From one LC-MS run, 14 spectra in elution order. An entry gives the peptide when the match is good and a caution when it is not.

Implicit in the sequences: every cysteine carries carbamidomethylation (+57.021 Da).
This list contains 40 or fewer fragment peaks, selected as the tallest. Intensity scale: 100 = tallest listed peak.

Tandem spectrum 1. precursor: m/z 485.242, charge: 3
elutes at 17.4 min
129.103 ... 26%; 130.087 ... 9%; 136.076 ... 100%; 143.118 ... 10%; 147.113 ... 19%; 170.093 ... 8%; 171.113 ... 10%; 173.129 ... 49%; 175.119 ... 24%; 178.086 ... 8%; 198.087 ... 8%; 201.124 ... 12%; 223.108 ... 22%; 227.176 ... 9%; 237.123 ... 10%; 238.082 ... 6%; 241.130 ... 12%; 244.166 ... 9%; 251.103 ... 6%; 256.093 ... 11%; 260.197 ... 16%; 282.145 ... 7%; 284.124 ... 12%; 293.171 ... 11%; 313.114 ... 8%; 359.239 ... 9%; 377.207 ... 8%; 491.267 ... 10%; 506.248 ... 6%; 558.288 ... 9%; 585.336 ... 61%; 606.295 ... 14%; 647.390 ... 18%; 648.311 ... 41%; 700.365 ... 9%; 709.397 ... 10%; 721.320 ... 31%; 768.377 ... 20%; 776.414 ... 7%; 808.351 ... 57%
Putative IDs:
1. VATYDQKPAM[Oxidation]SAR 55%
2. VATYDQKPSMSAR 10%
More than one peptide fits the precursor and some of the fragments.
Marked peaks for the first candidate: 136.076 (immonium Y); 143.118 (a2); 171.113 (b2); 175.119 (y1); 244.166 (a3); 648.311 (y6); 776.414 (y7)

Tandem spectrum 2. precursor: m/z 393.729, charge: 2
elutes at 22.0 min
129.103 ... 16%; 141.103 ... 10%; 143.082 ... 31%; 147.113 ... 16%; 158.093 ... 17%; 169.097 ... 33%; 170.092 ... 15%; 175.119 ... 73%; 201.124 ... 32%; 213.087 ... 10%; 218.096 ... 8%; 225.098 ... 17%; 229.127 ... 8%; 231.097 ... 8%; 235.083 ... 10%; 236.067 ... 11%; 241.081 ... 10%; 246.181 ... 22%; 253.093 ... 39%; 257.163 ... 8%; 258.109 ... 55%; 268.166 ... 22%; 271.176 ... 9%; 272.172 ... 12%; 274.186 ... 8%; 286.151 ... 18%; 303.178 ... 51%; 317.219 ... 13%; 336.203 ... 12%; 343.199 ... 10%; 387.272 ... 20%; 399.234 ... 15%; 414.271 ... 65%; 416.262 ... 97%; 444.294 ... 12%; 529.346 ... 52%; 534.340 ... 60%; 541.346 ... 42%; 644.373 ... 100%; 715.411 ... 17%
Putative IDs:
1. AADIIGAR 99%
Marked peaks: 143.082 (b2); 158.093 (y1-NH3); 175.119 (y1); 229.127 (y2-NH3); 258.109 (b3); 286.151 (y3-NH3); 303.178 (y3); 399.234 (y4-NH3); 416.262 (y4); 529.346 (y5); 644.373 (y6); 715.411 (y7)

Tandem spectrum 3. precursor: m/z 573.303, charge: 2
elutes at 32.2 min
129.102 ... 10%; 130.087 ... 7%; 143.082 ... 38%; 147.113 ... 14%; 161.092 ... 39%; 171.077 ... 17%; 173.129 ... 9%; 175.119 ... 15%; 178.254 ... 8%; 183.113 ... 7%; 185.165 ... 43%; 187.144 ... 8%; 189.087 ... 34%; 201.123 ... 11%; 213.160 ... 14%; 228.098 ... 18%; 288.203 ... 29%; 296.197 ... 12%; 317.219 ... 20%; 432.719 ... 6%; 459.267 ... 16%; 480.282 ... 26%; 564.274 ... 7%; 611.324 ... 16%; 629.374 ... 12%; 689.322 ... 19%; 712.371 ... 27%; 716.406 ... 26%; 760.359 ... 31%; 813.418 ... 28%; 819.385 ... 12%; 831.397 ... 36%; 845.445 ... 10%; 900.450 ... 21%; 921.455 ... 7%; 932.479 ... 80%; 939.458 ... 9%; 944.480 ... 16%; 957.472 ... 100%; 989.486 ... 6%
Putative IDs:
1. VTIAAGNDDLR as its M+1 isotope 99%
Marked peaks: 173.129 (a2); 175.119 (y1); 183.113 (b2-H2O); 201.123 (b2); 288.203 (y2); 296.197 (b3-H2O); 689.322 (y6); 760.359 (y7); 831.397 (y8); 944.480 (y9)

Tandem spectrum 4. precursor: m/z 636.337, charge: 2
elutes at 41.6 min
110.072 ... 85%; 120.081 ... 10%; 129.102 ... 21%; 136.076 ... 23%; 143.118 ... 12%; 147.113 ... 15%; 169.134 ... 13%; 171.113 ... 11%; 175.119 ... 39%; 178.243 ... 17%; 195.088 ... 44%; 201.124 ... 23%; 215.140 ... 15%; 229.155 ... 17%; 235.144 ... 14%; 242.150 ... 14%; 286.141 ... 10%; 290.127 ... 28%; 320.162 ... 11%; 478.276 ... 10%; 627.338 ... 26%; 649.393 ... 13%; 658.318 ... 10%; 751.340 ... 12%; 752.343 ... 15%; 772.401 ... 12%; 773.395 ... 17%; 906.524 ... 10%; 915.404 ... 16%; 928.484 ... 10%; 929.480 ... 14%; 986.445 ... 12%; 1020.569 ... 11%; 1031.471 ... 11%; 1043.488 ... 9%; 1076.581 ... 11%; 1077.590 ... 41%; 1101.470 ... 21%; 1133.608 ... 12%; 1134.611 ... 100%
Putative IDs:
1. HGGNGSIGLGFVR as its M+1 isotope 80%
Marked peaks: 110.072 (immonium H); 120.081 (immonium F); 175.119 (y1); 195.088 (b2); 478.276 (y4); 1076.581 (y11); 1077.590 (y11 13C); 1133.608 (y12); 1134.611 (y12 13C)

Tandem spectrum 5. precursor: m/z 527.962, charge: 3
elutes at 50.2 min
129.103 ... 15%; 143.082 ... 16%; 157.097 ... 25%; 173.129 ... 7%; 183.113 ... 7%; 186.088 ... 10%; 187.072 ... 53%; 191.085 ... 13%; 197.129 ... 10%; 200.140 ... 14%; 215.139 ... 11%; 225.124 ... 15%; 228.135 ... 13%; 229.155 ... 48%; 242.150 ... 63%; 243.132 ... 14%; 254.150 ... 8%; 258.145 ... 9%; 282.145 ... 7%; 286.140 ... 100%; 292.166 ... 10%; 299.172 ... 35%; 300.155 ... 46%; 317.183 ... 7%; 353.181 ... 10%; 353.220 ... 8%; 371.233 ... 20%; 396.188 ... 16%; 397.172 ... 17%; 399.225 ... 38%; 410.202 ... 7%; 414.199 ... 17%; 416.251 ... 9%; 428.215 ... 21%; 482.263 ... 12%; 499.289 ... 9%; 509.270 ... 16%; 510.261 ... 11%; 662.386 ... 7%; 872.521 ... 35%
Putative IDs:
1. SMTVYKPITTLATR 50%
Marked peaks: 191.085 (a2); 662.386 (y6); 872.521 (y8)

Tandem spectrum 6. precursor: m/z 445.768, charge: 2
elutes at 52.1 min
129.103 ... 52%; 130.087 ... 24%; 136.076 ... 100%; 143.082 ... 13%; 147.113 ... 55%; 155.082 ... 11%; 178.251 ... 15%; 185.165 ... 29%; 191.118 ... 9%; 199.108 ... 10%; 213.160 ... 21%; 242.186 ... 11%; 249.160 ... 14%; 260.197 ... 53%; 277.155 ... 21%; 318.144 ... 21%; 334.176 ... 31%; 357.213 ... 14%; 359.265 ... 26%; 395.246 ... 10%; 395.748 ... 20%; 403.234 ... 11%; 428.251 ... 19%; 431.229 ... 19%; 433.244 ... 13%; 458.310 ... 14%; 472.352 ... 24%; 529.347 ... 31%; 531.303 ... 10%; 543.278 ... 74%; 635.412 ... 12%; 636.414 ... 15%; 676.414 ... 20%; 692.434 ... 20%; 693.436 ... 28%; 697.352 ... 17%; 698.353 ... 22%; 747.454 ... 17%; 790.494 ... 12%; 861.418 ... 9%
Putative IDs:
1. AAAFAALVR as its M+1 isotope 85%
Marked peaks: 143.082 (b2); 458.310 (y4); 529.347 (y5); 676.414 (y6); 747.454 (y7)

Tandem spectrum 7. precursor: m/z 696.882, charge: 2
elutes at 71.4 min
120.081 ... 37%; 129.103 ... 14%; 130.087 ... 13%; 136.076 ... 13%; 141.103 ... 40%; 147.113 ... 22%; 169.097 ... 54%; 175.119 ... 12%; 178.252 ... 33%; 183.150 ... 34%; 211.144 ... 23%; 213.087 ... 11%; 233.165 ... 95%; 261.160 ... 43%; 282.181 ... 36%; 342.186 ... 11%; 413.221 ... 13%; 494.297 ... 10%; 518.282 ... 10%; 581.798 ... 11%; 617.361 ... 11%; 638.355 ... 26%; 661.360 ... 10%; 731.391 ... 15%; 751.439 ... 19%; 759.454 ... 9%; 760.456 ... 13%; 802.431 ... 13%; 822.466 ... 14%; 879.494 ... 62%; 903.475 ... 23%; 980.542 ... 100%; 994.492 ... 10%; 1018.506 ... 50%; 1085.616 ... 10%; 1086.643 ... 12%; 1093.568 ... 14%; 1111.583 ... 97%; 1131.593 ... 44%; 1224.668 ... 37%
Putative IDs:
1. IFIDTANVEEIK as its M+1 isotope 90%
Marked peaks: 120.081 (immonium F); 129.103 (y1-H2O); 130.087 (y1-NH3); 147.113 (y1); 233.165 (a2); 261.160 (b2); 518.282 (y4); 661.360 (b6); 731.391 (y6); 802.431 (y7); 903.475 (y8); 1018.506 (y9); 1131.593 (y10)

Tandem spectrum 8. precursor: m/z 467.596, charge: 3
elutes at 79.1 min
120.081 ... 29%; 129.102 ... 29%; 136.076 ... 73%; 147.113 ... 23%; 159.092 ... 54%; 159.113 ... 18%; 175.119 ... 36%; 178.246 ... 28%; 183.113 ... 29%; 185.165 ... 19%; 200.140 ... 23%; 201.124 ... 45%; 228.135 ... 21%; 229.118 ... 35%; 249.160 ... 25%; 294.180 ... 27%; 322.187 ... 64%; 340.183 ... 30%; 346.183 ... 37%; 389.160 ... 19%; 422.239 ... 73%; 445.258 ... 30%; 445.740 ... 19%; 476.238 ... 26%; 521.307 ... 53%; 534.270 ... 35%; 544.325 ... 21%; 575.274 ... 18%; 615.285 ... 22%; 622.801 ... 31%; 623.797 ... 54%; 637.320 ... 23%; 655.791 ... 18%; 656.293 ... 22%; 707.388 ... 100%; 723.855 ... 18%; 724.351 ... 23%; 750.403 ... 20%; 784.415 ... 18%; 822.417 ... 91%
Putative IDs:
1. IYNLLLHPN[Deamidated]FR 50%
Marked peaks: 120.081 (immonium F); 136.076 (immonium Y); 175.119 (y1); 249.160 (a2); 322.187 (y2); 534.270 (y4); 784.415 (y6)

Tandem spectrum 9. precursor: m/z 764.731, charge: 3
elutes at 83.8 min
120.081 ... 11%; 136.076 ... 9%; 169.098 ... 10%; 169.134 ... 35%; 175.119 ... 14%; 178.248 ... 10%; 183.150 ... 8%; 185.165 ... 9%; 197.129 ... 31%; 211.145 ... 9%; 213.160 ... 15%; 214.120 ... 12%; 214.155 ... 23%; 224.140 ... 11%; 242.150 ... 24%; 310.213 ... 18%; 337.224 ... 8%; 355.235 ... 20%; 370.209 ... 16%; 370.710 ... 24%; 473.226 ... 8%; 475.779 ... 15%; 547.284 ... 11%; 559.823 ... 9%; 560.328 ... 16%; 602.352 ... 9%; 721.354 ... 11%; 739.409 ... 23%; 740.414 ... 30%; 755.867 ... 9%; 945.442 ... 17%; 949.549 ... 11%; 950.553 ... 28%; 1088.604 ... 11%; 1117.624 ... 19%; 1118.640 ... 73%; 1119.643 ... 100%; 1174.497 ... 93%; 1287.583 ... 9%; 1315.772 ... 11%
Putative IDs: none found

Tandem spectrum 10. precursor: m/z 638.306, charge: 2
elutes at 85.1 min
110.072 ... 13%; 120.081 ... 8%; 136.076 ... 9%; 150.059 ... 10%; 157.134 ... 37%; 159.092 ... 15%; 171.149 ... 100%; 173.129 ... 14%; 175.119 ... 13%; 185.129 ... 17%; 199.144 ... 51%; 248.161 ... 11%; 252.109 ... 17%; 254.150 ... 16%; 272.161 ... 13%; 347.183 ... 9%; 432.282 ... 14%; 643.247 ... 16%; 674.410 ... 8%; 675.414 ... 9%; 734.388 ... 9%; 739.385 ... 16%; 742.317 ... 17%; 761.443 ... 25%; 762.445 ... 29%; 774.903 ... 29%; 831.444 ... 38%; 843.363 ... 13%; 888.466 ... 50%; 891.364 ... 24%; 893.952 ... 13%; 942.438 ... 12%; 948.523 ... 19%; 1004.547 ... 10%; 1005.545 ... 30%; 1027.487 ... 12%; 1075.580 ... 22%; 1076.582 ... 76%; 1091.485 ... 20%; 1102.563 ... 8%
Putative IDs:
1. FGEDFIIYDR as its M+1 isotope 35%
Marked peaks: 120.081 (immonium F); 136.076 (immonium Y); 175.119 (y1)

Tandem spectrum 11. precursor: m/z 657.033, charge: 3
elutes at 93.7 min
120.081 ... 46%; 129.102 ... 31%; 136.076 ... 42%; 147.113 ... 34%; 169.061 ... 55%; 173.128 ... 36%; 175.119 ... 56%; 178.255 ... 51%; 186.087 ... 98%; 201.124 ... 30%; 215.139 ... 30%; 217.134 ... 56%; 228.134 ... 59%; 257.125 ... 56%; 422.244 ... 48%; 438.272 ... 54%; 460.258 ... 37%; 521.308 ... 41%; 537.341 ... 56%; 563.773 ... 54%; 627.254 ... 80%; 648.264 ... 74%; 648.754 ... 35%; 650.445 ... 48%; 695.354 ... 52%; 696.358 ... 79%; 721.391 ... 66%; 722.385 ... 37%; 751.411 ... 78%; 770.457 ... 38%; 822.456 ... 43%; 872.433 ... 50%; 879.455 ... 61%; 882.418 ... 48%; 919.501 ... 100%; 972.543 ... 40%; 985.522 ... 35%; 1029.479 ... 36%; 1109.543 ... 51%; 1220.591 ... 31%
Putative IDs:
1. PGLAVVLVGEDPASQVYVR 90%
Marked peaks: 136.076 (immonium Y); 175.119 (y1); 438.272 (b5); 460.258 (y8++); 537.341 (b6); 751.411 (y6); 822.456 (y7); 919.501 (y8); 1220.591 (y11)

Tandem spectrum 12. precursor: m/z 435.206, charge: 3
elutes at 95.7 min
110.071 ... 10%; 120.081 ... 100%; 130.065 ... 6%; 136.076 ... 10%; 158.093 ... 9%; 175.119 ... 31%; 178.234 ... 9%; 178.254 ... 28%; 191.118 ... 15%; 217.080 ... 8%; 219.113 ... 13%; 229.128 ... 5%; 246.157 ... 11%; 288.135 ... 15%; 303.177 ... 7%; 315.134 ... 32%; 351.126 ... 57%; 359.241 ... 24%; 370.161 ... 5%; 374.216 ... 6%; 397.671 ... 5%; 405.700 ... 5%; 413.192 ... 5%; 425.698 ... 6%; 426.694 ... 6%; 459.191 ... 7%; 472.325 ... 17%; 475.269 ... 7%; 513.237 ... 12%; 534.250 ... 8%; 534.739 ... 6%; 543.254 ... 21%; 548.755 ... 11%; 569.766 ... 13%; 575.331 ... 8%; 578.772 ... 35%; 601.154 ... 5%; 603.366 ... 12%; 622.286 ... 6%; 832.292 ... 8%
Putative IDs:
1. FASELDMLLAR + a calcium ion in place of two protons (+37.947 Da) (site open) 90%
Marked peaks: 120.081 (immonium F); 158.093 (y1-NH3); 175.119 (y1); 191.118 (a2); 217.080 (int. SE); 219.113 (b2); 229.128 (y2-NH3); 246.157 (y2); 288.135 (b3-H2O); 359.241 (y3); 370.161 (y6-NH3++); 472.325 (y4); 534.250 (y9-H2O++); 534.739 (y9-NH3++); 543.254 (y9++); 569.766 (y10-H2O++); 578.772 (y10++); 603.366 (y5); 832.292 (b7)

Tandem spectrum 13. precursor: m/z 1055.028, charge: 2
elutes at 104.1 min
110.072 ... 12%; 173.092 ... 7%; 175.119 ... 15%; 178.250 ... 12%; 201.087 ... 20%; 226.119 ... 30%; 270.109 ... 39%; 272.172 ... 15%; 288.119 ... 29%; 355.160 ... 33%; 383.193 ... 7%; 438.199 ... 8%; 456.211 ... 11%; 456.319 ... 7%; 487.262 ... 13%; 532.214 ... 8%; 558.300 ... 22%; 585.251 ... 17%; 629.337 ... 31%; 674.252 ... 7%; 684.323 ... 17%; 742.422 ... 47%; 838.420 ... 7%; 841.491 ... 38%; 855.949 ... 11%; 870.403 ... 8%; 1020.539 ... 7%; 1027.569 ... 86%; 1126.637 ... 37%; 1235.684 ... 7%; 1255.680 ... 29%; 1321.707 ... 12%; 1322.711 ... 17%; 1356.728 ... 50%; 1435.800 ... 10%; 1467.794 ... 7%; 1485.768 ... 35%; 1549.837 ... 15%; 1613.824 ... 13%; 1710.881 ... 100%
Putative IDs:
1. SDGYHNLSTIFQSIALADR as its M+1 isotope 55%
Marked peaks: 110.072 (immonium H); 175.119 (y1); 674.252 (b6); 1020.539 (y9); 1321.707 (y12); 1322.711 (y12 13C)

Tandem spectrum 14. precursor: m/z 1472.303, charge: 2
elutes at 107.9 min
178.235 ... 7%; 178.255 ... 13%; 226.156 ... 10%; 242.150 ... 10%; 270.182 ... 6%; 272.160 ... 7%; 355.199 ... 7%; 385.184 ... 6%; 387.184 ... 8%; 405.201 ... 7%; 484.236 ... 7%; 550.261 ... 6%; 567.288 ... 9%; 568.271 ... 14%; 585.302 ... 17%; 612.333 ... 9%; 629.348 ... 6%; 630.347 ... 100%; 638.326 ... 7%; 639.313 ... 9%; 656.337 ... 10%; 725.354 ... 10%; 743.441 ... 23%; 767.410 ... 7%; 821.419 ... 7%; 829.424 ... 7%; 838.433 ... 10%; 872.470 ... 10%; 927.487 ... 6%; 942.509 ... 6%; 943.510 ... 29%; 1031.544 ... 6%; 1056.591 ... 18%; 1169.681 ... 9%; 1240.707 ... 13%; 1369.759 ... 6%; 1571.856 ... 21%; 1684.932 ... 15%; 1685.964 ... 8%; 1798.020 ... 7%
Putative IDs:
1. SALQNAASIASMLLTTEAIIAEIPKEEK as its M+1 isotope 99%
Marked peaks: 226.156 (int. PK); 242.150 (int. LQ); 272.160 (b3); 355.199 (int. PKE); 385.184 (int. QNAA); 387.184 (y3-H2O); 405.201 (y3); 567.288 (b6-H2O); 568.271 (b6-NH3); 585.302 (b6); 612.333 (y5-H2O); 630.347 (y5); 638.326 (b7-H2O); 639.313 (b7-NH3); 656.337 (b7); 725.354 (b8-H2O); 743.441 (y6); 838.433 (b9-H2O); 872.470 (y7); 927.487 (b10); 943.510 (y8); 1056.591 (y9); 1169.681 (y10); 1240.707 (y11); 1369.759 (y12); 1571.856 (y14); 1684.932 (y15); 1798.020 (y16)

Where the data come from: Sample from Moorella thermoacetica ATCC 39073. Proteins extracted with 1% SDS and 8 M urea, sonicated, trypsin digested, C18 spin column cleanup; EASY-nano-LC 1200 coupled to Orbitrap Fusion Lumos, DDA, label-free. The sample: strain: ATCC 39073. Peptides were generated by digestion with trypsin. Fragmentation was carried out by HCD, with Orbitrap Fusion Lumos as the instrument.